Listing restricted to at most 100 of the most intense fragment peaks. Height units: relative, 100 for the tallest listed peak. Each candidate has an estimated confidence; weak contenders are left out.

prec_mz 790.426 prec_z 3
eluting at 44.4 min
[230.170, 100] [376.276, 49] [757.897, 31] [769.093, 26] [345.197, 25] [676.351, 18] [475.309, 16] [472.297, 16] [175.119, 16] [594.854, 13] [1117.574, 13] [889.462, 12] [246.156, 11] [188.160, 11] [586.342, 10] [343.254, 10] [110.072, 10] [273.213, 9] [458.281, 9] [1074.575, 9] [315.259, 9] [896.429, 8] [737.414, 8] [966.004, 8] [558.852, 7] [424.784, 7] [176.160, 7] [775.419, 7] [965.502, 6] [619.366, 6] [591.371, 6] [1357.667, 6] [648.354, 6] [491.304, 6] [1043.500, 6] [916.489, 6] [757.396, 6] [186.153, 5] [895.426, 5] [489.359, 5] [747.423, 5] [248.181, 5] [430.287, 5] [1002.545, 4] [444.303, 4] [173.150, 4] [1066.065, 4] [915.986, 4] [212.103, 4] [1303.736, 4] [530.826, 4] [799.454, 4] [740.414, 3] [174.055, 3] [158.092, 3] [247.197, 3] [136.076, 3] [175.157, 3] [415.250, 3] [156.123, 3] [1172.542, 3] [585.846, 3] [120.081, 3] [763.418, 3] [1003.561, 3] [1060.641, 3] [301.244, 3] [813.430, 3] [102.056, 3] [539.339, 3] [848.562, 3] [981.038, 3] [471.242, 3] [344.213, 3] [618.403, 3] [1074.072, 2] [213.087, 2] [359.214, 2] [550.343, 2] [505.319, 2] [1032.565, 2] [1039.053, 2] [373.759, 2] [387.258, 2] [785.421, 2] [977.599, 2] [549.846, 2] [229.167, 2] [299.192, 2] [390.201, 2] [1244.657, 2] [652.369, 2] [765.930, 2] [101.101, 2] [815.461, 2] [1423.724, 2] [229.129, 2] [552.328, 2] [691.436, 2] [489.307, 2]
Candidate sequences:
* (tmt)-DLW(diox)VNIDQM(ox)EK(tmt)DK(tmt) [0.90]
Chemical formula: C95[13C]12H172N21[15N]3O33S; Calculated mass: 2368.2553 Da; From protein: Plexin domain-containing protein 2 (Plxdc2, Q9DC11); Measured neutral mass: 2368.256 Da
Assignments: [(376.276, "y1"), (491.304, "y2"), (246.156, "y2++"), (848.562, "y3"), (424.784, "y3++"), (977.599, "y4"), (489.307, "y4++"), (345.197, "b1"), (458.281, "b2"), (676.351, "b3"), (775.419, "b4"), (889.462, "b5"), (1002.545, "b6"), (1117.574, "b7"), (1060.641, "y5-CH4SO"), (430.287, "a2"), (648.354, "a3"), (747.423, "a4"), (769.093, "p-CH4SO+++"), (102.056, "imm. E"), (230.170, "intact tag")]

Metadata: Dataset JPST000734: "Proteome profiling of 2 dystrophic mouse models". The sample was taken from Mus musculus. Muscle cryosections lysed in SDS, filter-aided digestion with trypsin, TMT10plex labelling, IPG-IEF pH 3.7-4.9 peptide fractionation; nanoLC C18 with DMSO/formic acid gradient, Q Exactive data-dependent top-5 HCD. Conditions of this sample: strain: C57BL/6 background; material: tibialis anterior muscle; health: mixed: healthy and Duchenne muscular dystrophy models; time: 16 weeks of age; multiplexed genotypes: wild type, mdx, mdx52 (3 mice each); fraction: IEF fraction 31. The sample was digested using trypsin. The instrument in this experiment was Q Exactive; ions were fragmented by HCD.